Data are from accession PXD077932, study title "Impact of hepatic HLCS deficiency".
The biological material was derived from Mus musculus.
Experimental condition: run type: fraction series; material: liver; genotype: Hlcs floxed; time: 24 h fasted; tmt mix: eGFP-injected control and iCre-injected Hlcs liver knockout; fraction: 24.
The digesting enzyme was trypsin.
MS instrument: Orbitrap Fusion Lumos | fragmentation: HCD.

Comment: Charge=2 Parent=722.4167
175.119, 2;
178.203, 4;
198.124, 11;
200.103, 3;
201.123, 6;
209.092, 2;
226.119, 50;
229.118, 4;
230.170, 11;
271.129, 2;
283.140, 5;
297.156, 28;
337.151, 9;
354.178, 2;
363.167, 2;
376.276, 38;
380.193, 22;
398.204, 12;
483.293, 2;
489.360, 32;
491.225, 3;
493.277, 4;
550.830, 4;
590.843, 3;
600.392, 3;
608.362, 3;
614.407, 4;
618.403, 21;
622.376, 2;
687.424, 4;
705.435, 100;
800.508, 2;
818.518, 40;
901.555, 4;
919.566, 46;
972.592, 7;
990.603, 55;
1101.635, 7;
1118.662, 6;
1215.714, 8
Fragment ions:
  376.276 y1 +K[TMT6plex]
  489.360 y2 +I
  618.403 y3 +E
  705.435 y4 +S
  818.518 y5 +I
  919.566 y6 +T
  990.603 y7 +A
  1118.662 y8 +Q
  1215.714 y9 +P
  608.362 y9²⁺
  229.118 b2 +VE
  600.392 y3-H2O
  687.424 y4-H2O
  800.508 y5-H2O
  901.555 y6-H2O
  972.592 y7-H2O
  1101.635 y8-NH3
  550.830 y8-H2O²⁺
  201.123 a2
  198.124 internal-PQ-CO
  200.103 internal-QA
  226.119 internal-PQ
  297.156 internal-PQA
  398.204 internal-PQAT
  230.170 whole tag
Sequence: VEPQATISEIK[TMT6plex]
Confidence: 0.99
Mods: a TMT 6/10/11-plex tag on K11
Formula: C61[13C]4H111N14[15N]O21
Mass error: +0.3 ppm
Matched intensity: 88%
Protein: Very-long-chain enoyl-CoA reductase (Tecr, Q9CY27)
Organism: Mus musculus
Observed mass: 1442.819 Da